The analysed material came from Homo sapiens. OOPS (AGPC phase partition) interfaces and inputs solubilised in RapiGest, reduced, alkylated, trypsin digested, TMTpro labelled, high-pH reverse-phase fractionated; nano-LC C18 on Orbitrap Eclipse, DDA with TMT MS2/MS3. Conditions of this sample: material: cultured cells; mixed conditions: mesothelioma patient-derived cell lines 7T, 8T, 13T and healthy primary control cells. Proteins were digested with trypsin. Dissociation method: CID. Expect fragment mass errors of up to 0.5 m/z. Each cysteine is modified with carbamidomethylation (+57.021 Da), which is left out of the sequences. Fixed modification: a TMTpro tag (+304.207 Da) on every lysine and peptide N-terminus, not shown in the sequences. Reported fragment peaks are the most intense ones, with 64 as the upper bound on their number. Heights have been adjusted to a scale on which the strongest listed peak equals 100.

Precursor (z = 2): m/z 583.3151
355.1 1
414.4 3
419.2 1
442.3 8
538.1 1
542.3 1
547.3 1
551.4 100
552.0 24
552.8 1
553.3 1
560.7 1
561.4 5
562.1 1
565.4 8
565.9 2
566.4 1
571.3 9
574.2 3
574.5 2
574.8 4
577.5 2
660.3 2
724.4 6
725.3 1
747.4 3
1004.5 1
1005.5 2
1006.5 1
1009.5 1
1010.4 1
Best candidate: HPAHPM(+15.99)R
Conf.: likely, 80%
Close rivals: anything else (unlikely, 20%)
Marked peaks: 724.4 (y6+) | 442.3 (b1+) | 747.4 (b4+) | 414.4 (a1+) | 574.2 (precursor-H2O++) | 725.3 (y6+ isotope)